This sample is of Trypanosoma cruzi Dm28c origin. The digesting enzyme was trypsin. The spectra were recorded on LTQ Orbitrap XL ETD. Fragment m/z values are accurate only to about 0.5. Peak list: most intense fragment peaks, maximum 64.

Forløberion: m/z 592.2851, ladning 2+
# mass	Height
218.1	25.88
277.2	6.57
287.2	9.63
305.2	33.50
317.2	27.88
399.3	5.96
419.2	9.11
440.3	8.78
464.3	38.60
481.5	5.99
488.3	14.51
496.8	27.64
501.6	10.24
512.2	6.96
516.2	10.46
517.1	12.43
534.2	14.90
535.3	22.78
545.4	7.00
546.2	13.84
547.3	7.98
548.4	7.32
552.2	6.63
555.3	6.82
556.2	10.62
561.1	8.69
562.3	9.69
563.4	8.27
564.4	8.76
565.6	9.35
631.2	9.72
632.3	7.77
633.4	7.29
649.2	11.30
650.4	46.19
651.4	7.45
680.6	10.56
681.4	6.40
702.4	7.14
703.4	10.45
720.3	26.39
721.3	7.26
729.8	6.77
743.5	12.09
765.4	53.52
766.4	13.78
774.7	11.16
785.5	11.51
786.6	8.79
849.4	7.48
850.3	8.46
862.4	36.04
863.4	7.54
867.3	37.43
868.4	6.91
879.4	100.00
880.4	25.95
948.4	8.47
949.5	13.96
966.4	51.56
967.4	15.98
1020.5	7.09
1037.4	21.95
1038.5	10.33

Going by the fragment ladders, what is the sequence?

Precursor neutral mass is 1182.556 Da (m/z 592.2851, charge state 2+).

y ladder (C-terminus first), start = water + proton (19.018):
y2 218.1: +199.1 = a gap consistent with A + K/Q
y3 317.2: +99.1 = V
y4 464.3: +147.1 = F
y5 535.3: +71.0 = A
y6 650.4: +115.1 = D
y7 765.4: +115.0 = D
y8 879.4: +114.0 = N
MH+ - last y ion: 304.2 = a gap that this step does not resolve

Series: b; read from: N-terminus; start: a proton (1.007):
b? 305.2: +304.2 = a gap that this step does not resolve
b? 419.2: +114.0 = N
b? 534.2: +115.0 = D
b? 649.2: +115.0 = D
b? 720.3: +71.1 = A
b? 867.3: +147.0 = F
b? 966.4: +99.1 = V
b? 1037.4: +71.0 = A
Last b -> MH+ - H2O (whole peptide): 128.2 = K/Q

The steps fix (304.2 Da)NDDAFVA(K/Q), where a mass stands for residues that they leave open.

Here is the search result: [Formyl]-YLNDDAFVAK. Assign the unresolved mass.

- [Formyl]-YL: calculated 304.142, observed 304.2
Whole peptide: calculated 1182.556 Da, measured 1182.556.

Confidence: very likely
Ion assignments: 218.1 [y2], 277.2 [a2], 287.2 [b2-H2O], 305.2 [b2], 317.2 [y3], 419.2 [b3], 440.3 [y8++], 464.3 [y4], 496.8 [y9++], 516.2 [b4-H2O], 517.1 [b4-NH3], 534.2 [b4], 535.3 [y5], 631.2 [b5-H2O], 649.2 [b5], 650.4 [y6], 651.4 [y6 isotope], 702.4 [b6-H2O], 720.3 [b6], 721.3 [b6 isotope], 765.4 [y7], 766.4 [y7 isotope], 849.4 [b7-H2O], 850.3 [b7-NH3], 862.4 [y8-NH3], 863.4 [y8-NH3 isotope], 867.3 [b7], 868.4 [b7 isotope], 879.4 [y8], 880.4 [y8 isotope], 948.4 [b8-H2O], 966.4 [b8], 967.4 [b8 isotope], 1020.5 [b9-NH3], 1037.4 [b9], 1038.5 [b9 isotope]